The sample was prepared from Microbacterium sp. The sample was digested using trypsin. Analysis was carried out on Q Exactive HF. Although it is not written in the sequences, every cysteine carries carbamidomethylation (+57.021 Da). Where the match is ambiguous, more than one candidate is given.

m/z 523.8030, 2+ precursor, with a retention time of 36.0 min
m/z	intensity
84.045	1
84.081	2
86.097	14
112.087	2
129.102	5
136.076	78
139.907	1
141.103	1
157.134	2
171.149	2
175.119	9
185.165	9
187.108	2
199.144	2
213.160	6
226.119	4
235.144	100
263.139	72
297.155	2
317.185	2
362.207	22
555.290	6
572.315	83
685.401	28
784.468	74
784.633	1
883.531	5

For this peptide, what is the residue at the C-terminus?
Arginine, R.

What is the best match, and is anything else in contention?
YVVLPQATR
Estimated probability: 99%
Other possibilities: none

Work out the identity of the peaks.
175.119 y1
572.315 y5
685.401 y6
784.468 y7
883.531 y8
263.139 b2
362.207 b3
555.290 y5-NH3
235.144 a2
171.149 int(VV-CO)
185.165 int(VL-CO)
199.144 int(VV)
213.160 int(VL)
226.119 int(PQ)
297.155 int(PQA)
84.045 immonium Q-NH3
86.097 immonium L/I
112.087 immonium R-NH3
136.076 immonium Y

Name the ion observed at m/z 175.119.
The identity of the m/z 175.119 peak is y1: the last residue (R), charge 1+.

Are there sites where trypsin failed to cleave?
No, none.

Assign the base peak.
That's a2 at m/z 235.144, in other words the first 2 residues (YV), charge 1+, minus CO.